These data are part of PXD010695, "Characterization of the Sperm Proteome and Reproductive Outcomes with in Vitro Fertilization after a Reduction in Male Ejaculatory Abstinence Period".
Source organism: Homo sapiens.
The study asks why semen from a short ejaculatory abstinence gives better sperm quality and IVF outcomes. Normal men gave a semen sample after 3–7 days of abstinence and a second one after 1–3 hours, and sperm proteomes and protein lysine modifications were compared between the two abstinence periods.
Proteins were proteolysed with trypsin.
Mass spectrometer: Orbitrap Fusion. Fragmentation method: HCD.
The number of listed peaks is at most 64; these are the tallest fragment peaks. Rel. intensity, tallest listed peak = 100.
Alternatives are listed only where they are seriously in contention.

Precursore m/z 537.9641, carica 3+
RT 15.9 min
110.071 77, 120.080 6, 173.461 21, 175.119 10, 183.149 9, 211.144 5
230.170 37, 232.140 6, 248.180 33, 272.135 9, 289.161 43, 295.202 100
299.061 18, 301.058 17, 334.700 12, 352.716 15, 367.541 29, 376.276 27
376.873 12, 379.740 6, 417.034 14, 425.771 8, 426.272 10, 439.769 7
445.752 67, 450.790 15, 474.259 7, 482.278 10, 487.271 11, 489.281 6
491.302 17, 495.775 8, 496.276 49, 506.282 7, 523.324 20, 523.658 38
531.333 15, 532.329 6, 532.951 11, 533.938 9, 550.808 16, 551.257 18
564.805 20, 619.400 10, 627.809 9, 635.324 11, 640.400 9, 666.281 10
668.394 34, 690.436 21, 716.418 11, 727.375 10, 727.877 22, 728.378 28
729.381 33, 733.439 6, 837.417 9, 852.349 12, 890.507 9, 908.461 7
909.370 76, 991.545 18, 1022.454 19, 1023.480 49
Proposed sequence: (tmt)-FEETTADGRK(tmt)
How sure: confident, 99%
Modified residues: a TMT 6/10/11-plex tag on the N-terminus and a TMT 6/10/11-plex tag on K10
Calculated monoisotopic mass: 1610.8670 Da
Matched intensity: 21%
Precursor neutral mass: 1610.870 Da
Residues the ladder does not order: F1-E2, G8-R9
Marked peaks:
110.071 77 "unassigned", 120.080 6 "imm. F", 173.461 21 "unassigned", 175.119 10 "unassigned", 183.149 9 "unassigned", 211.144 5 "unassigned"
230.170 37 "cleaved tag", 232.140 6 "unassigned", 248.180 33 "unassigned", 272.135 9 "unassigned", 289.161 43 "unassigned", 295.202 100 "y3(2+)"
299.061 18 "unassigned", 301.058 17 "unassigned", 334.700 12 "unassigned", 352.716 15 "y4(2+)", 367.541 29 "unassigned", 376.276 27 "y1"
376.873 12 "unassigned", 379.740 6 "unassigned", 417.034 14 "unassigned", 425.771 8 "unassigned", 426.272 10 "unassigned", 439.769 7 "unassigned"
445.752 67 "unassigned", 450.790 15 "unassigned", 474.259 7 "unassigned", 482.278 10 "unassigned", 487.271 11 "unassigned", 489.281 6 "y7(2+)"
491.302 17 "unassigned", 495.775 8 "unassigned", 496.276 49 "unassigned", 506.282 7 "b2", 523.324 20 "unassigned", 523.658 38 "unassigned"
531.333 15 "unassigned", 532.329 6 "unassigned", 532.951 11 "unassigned", 533.938 9 "unassigned", 550.808 16 "unassigned", 551.257 18 "unassigned"
564.805 20 "unassigned", 619.400 10 "unassigned", 627.809 9 "unassigned", 635.324 11 "b3", 640.400 9 "unassigned", 666.281 10 "unassigned"
668.394 34 "unassigned", 690.436 21 "unassigned", 716.418 11 "unassigned", 727.375 10 "unassigned", 727.877 22 "unassigned", 728.378 28 "unassigned"
729.381 33 "unassigned", 733.439 6 "unassigned", 837.417 9 "b5", 852.349 12 "unassigned", 890.507 9 "unassigned", 908.461 7 "b6"
909.370 76 "unassigned", 991.545 18 "unassigned", 1022.454 19 "unassigned", 1023.480 49 "b7"